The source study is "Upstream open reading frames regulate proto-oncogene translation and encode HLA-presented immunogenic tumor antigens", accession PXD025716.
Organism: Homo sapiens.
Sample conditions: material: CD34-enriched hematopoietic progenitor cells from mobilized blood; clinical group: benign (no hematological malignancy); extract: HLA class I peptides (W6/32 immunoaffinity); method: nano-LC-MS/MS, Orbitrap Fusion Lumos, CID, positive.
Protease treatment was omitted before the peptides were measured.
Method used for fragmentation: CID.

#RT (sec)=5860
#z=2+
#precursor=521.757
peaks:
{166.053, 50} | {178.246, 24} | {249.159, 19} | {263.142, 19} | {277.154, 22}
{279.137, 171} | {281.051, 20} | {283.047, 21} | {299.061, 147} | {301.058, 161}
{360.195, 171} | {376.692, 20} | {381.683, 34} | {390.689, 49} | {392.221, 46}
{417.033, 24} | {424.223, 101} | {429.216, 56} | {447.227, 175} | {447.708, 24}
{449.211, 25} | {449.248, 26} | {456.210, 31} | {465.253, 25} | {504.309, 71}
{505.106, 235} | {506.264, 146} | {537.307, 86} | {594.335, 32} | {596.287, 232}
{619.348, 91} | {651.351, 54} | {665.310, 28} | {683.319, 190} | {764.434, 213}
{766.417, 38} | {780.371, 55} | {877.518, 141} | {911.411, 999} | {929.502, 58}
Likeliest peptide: FPGFFSPML (good, 95%)
Mods: none
Formula: C53H71N9O11S
Monoisotopic mass: 1041.4994 Da
Intensity explained: 47%
From protein: Fibrinogen alpha chain (FGA, P02671)
Residues: 529-537
Species: Homo sapiens
Annotation: 263.142 y2; 360.195 y3; 447.227 y4; 596.287 b5; 683.319 b6; 780.371 b7; 911.411 b8; 429.216 y4-H2O; 665.310 b6-H2O
Apparently also in the isolation window: YLFLGGILM(ox) [z=2] - 166.053 y1; 277.154 b2; 279.137 y2; 392.221 y3; 424.223 b3; 506.264 y5; 537.307 b4; 619.348 y6; 651.351 b6; 764.434 b7; 766.417 y7; 877.518 b8